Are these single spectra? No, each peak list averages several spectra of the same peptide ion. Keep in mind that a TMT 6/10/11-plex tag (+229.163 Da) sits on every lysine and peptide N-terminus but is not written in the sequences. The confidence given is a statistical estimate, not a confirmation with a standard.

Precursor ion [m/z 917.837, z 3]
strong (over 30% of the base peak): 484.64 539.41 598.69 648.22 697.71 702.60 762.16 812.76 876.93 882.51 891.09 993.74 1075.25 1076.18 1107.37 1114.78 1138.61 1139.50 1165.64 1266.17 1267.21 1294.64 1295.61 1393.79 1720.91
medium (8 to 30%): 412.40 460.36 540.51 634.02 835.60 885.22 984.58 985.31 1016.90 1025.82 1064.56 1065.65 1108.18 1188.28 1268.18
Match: M[Oxidation]VPTKPMVVETFSQYPPLGR
Estimated confidence: 90%
Lower-ranked matches: MVPTKPM[Oxidation]VVETFSQYPPLGR [5%]
Same sequence; the site is what is uncertain.
Modified residues: oxidation on M1 | Formula: C120[13C]8H205N27[15N]2O33S2 | Calculated monoisotopic mass: 2750.4905 Da | Intensity explained: 47% | Residues whose order the peaks leave open: P3-K5, M7-V8, F12-Q14, P16-R20
Ion assignments (best match): 539.41 is y5+, 702.60 is y6+, 1064.56 is y9+, 1165.64 is y10+, 1294.64 is y11+, 648.22 is y11++, 1393.79 is y12+, 697.71 is y12++, 812.76 is y14++, 1720.91 is y15+, 1138.61 is y18++, 1188.28 is y19++, 1025.82 is b14++, 1107.37 is b15++, 835.60 is b11-H2O++, 1016.90 is b14-H2O++, 540.51 is y5+ M+1, 1295.61 is y11+ M+1

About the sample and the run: The sample was prepared from Zea mays. The fragmentation method was CID. Fragment masses are of low resolution, good to about 0.5 m/z.